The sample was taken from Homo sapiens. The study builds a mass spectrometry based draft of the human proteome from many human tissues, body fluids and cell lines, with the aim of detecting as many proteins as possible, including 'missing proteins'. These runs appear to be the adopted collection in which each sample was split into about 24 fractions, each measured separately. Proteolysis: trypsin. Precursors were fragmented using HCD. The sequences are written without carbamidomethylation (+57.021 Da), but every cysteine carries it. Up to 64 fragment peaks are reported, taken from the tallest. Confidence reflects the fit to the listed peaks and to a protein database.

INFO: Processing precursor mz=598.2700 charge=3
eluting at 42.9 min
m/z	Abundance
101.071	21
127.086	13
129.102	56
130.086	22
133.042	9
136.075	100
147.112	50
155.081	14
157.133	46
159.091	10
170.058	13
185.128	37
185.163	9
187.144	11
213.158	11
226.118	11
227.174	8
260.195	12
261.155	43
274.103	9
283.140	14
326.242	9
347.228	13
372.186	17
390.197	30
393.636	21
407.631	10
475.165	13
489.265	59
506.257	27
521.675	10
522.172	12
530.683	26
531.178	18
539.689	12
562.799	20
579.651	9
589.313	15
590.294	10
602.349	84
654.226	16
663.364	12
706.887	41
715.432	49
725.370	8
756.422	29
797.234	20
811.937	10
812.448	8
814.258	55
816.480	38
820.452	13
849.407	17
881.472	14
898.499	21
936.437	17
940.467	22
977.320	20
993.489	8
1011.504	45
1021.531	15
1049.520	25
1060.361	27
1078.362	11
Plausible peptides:
* [Acetyl]-QEHCGCYTLLVENK, 0.99
Explained intensity: 56% | Source protein: Myosin light chain kinase, smooth muscle (MYLK, Q15746) | Location: 1302-1315 | Taxon: Homo sapiens | Measured neutral mass: 1791.788 Da | Residues whose order the peaks leave open: Q1-G5
Fragment ions:
- imm Q, 101.071
- y1-H2O, 129.102
- y1-NH3, 130.086
- imm C(cam), 133.042
- imm Y, 136.075
- y1, 147.112
- internal LV-CO, 185.163
- internal LV, 213.158
- internal LL, 227.174
- y2, 261.155
- internal LLV, 326.242
- y3-H2O, 372.186
- y3, 390.197
- b6(2+), 407.631
- y4, 489.265
- b8-H2O(2+), 530.683
- b8-NH3(2+), 531.178
- b8(2+), 539.689
- y5, 602.349
- b5, 654.226
- y6, 715.432
- b6-NH3, 797.234
- b6, 814.258
- y7, 816.480
- b7, 977.320
- b8-H2O, 1060.361
- b8, 1078.362